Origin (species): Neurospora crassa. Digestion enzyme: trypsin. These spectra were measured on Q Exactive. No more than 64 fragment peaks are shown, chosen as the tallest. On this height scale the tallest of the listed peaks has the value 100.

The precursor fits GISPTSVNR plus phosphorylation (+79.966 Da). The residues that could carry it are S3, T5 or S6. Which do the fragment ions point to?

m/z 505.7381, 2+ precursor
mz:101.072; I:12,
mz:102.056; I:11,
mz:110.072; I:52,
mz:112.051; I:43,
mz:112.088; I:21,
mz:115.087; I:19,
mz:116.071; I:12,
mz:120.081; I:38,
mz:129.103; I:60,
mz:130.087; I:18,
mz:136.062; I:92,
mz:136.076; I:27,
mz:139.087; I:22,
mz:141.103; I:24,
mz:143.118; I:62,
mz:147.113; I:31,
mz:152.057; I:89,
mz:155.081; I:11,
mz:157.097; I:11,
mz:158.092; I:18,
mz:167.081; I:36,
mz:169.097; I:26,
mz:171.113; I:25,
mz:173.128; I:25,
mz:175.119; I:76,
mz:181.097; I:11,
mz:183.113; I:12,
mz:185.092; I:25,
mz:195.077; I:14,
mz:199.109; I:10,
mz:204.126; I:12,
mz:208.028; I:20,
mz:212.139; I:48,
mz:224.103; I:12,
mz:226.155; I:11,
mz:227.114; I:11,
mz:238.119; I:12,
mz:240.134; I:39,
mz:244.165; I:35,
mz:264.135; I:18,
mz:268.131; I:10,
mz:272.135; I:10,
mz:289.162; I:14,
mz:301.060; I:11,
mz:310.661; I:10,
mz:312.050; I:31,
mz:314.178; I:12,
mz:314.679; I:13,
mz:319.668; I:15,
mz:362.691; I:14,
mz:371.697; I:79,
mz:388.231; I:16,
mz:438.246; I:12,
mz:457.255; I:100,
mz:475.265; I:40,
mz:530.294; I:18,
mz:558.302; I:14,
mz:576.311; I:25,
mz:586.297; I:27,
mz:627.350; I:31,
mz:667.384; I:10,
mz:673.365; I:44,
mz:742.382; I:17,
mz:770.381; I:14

Modification site S3, peptide GIS(ph)PTSVNR. Compatible with y5 at 576.311 and y6 at 673.365: S3. Not compatible: T5. Looking at y4 at 475.265, y5 at 576.311 and y6 at 673.365, the match is with S3, not with S6.

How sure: secure
Assigned peaks: {"imm. R-NH3": 112.088, "a2": 143.118, "y1-NH3": 158.092, "b2": 171.113, "y1": 175.119, "b3-H3PO4": 240.134, "y2-NH3": 272.135, "y2": 289.162, "y7-H3PO4^2+": 371.697, "y3": 388.231, "y4-H2O": 457.255, "y4": 475.265, "y5-H2O": 558.302, "y5": 576.311, "y6": 673.365, "y7-H3PO4": 742.382}